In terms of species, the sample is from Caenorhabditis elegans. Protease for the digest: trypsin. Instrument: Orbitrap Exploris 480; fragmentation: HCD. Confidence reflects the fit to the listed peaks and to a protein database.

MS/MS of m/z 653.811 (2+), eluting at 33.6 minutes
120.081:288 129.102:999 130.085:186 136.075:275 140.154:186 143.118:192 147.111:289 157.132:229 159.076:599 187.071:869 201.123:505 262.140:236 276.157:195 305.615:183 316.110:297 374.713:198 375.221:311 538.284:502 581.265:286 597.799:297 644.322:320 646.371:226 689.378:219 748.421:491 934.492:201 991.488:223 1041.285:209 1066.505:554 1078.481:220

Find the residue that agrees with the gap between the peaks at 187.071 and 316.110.
The observed gap, 129.039, agrees with the residue mass of glutamate (E), 129.043.

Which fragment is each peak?
y1 147.111, y2 262.140, y3 375.221, y4 538.284, y6 748.421, y6++ 374.713, y8 991.488, b2 187.071, b3 316.110, y1-H2O 129.102, y1-NH3 130.085, a2 159.076, immonium Y 136.075

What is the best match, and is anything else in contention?
  DAEENPLYIDK (secure)